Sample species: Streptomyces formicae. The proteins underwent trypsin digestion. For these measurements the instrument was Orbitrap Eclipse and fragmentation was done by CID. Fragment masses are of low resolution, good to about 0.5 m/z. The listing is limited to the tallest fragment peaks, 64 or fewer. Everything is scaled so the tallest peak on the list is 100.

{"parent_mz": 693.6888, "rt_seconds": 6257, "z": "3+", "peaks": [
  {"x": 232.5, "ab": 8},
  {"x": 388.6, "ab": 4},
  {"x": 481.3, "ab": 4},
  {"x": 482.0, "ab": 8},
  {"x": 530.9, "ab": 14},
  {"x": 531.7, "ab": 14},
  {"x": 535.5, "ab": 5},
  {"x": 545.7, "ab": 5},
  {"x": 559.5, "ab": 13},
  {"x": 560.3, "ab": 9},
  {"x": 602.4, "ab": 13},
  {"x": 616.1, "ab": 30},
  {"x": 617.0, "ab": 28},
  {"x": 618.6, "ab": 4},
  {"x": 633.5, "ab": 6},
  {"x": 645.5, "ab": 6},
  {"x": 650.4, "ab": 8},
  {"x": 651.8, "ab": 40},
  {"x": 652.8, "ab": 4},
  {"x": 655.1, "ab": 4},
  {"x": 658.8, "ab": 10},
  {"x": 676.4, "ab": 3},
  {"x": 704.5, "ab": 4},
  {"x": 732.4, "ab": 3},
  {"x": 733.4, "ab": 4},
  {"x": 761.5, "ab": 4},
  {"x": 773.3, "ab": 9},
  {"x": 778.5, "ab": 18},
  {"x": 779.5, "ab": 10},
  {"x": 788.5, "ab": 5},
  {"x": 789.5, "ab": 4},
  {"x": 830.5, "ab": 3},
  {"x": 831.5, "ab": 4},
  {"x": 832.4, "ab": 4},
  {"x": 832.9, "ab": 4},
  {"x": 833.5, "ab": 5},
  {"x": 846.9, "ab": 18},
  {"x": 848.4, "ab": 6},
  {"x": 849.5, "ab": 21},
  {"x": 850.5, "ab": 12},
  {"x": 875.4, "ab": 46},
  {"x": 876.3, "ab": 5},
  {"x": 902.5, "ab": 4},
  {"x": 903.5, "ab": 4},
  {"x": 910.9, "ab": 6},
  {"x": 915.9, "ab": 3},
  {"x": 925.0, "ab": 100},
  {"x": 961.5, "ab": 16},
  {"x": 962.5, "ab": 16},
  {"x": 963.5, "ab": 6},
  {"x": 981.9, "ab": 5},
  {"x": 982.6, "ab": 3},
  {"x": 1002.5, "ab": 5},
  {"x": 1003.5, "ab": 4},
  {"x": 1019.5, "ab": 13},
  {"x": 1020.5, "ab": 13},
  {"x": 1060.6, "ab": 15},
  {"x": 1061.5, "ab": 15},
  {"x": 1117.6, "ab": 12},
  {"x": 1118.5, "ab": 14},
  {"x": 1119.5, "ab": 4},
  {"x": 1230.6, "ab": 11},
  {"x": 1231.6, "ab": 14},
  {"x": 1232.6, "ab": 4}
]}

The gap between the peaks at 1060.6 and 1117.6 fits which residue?
Difference 57.0, in line with glycine (G) (residue mass 57.0).

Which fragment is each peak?
650.4 y6, 778.5 y7 +Q, 849.5 y8 +A, 962.5 y9 +I, 1019.5 y10 +G, 1060.6 b11, 530.9 b11++, 1117.6 b12 +G, 559.5 b12++, 1230.6 b13 +I, 616.1 b13++, 651.8 b14++ +A, 875.4 b18++, 1002.5 y10-NH3, 773.3 b9-H2O or b16++, 779.5 y7 M+1, 850.5 y8 M+1, 963.5 y9 M+1

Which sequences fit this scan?
AVGQGYASGLRGIAQDFGVNV
Match confidence: high, 98%

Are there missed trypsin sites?
1, namely after R11.

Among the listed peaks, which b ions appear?
b11, b12, b13, b14 and b18.

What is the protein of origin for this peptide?
Tellurium resistance protein TerD (KY5_2444c, A0A291Q782), residues 171 to 191.